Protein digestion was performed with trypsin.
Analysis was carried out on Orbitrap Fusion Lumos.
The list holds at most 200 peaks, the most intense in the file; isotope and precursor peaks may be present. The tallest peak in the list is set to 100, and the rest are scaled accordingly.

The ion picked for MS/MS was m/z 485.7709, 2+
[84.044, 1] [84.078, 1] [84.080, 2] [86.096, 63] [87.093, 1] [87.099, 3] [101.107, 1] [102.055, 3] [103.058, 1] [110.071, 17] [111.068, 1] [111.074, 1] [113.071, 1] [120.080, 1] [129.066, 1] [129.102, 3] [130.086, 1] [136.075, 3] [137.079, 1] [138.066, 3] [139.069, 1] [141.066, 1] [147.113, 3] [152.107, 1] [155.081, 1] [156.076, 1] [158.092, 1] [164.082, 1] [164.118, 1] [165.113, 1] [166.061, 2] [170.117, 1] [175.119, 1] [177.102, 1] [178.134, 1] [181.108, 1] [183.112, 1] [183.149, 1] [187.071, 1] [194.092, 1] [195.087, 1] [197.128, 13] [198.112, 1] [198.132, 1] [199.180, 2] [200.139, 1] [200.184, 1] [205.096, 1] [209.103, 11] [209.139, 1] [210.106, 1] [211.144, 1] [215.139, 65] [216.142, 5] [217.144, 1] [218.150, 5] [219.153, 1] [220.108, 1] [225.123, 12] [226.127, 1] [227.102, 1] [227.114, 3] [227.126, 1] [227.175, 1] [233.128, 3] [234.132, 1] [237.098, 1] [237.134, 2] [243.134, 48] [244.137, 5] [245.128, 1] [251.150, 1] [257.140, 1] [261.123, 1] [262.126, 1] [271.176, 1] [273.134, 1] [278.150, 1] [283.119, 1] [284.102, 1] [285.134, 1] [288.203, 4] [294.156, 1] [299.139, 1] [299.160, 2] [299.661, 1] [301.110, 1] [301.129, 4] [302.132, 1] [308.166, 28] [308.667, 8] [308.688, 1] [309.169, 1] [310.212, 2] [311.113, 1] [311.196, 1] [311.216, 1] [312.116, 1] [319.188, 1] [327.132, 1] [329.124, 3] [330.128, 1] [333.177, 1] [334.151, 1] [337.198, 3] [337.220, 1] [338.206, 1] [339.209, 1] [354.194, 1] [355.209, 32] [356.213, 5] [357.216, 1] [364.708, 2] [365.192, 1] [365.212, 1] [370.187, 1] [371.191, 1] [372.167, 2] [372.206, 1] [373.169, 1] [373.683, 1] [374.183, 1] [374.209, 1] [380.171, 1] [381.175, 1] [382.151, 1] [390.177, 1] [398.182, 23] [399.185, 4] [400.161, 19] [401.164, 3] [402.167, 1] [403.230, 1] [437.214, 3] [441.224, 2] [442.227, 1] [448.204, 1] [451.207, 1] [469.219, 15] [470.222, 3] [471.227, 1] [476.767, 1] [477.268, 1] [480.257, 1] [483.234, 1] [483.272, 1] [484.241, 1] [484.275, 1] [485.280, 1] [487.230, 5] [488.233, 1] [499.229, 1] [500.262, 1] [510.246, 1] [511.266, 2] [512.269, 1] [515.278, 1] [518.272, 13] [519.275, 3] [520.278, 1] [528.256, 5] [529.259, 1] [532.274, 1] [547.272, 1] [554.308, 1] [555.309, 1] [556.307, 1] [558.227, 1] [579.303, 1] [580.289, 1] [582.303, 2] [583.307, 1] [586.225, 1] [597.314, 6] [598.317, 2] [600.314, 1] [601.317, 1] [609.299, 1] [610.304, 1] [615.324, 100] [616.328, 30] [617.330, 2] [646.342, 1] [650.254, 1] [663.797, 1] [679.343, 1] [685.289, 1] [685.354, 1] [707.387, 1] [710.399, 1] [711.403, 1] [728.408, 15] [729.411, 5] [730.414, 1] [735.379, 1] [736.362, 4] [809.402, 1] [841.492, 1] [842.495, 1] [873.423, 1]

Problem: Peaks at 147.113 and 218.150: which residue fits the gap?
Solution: Between the peaks lies a gap of 71.037, matching alanine (A), for which the residue mass is 71.037.

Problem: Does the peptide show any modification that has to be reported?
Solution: None to report.

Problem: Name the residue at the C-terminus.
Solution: K, lysine.

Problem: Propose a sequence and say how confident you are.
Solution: ELIPYHAK - 99%

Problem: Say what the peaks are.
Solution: 147.113 y_1, 218.150 y_2, 355.209 y_3, 518.272 y_4, 615.324 y_5, 308.166 y_5^2, 728.408 y_6, 364.708 y_6^2, 841.492 y_7, 243.134 b_2, 129.102 y_1-H2O, 130.086 y_1-NH3, 200.139 y_2-H2O, 337.198 y_3-H2O, 500.262 y_4-H2O, 225.123 b_2-H2O, 338.206 b_3-H2O, 735.379 b_6-H2O, 102.055 a_1, 215.139 a_2, 476.767 precursor-H2O^2, 181.108 HA-CO internal, 183.149 IP-CO internal, 199.180 LI-CO internal, 209.103 HA internal, 211.144 IP internal, 227.175 LI internal, 233.128 PY-CO internal, 261.123 PY internal, 273.134 YH-CO internal, 301.129 YH internal, 372.167 YHA internal, 374.209 IPY internal, 398.182 PYH internal, 469.219 PYHA internal, 511.266 IPYH internal, 84.044 E-H2O immonium, 84.080 K-NH3 immonium, 86.096 L/I immonium, 101.107 K immonium, 110.071 H immonium, 136.075 Y immonium, 87.099 L/I immonium M+1, 103.058 a_1 M+1, 111.074 H immonium M+1, 137.079 Y immonium M+1, 200.184 LI-CO internal M+1, 210.106 HA internal M+1, 216.142 a_2 M+1, 217.144 a_2 M+2, 219.153 y_2 M+1, 226.127 b_2-H2O M+1, 234.132 PY-CO internal M+1, 244.137 b_2 M+1, 262.126 PY internal M+1, 302.132 YH internal M+1, 308.667 y_5^2 M+1, 309.169 y_5^2 M+2, 339.209 b_3-H2O M+1, 356.213 y_3 M+1, 357.216 y_3 M+2, 365.212 y_6^2 M+1, 373.169 YHA internal M+1, 399.185 PYH internal M+1, 470.222 PYHA internal M+1, 471.227 PYHA internal M+2, 512.269 IPYH internal M+1, 519.275 y_4 M+1, 520.278 y_4 M+2, 616.328 y_5 M+1, 617.330 y_5 M+2, 729.411 y_6 M+1, 730.414 y_6 M+2, 842.495 y_7 M+1
Probably mixed in: VHGFEDLR [z=2] - 175.119 y_1, 237.134 b_2, 288.203 y_2, 294.156 b_3, 403.230 y_3, 441.224 b_4, 532.274 y_4, 679.343 y_5, 685.289 b_6, 736.362 y_6, 873.423 y_7